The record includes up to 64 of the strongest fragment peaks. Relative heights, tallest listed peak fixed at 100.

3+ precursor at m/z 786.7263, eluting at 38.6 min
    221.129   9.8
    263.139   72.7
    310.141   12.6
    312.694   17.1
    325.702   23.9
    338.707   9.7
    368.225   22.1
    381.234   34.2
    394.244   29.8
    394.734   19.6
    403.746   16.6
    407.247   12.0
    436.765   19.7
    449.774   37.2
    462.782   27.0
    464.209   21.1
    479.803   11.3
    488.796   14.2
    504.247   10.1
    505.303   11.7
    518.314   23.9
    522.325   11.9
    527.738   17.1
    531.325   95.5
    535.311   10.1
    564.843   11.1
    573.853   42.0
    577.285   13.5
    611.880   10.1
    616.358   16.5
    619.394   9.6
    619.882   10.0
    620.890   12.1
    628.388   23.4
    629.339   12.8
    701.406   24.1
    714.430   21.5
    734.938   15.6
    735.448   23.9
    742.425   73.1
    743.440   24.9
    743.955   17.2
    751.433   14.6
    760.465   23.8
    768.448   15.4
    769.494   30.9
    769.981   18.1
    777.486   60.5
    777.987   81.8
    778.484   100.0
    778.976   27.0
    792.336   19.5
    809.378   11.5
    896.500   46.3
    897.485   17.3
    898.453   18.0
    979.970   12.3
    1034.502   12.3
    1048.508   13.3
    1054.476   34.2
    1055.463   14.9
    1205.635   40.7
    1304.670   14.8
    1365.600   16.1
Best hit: SSRQLGLPGPPDVPDHAAYHPF
P(correct): 90%
Chemical formula: C107H156N30O31 | Monoisotopic mass: 2357.1553 Da | Share of listed intensity explained: 26% | Bonds covered: 9 of 21 | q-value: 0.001 | Organism: Homo sapiens
Interpreted peaks:
263.139  y2
1054.476  y9
527.738  y9^2
577.285  y10^2
1365.600  y12
629.339  b6
742.425  b7
896.500  b9
1205.635  b12
1304.670  b13
898.453  b18^2
979.970  b19^2
1048.508  b20^2
714.430  a7
310.141  int PPD

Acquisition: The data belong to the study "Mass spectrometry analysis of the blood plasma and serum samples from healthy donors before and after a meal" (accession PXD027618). The origin of the sample is Homo sapiens. Recorded for this sample: material: blood serum; clinical group: healthy; extract: endogenous peptides (below 10 kDa ultrafiltrate, C18 desalted). Note that the peptides were measured with no protease digestion. Instrument of acquisition: Q Exactive HF.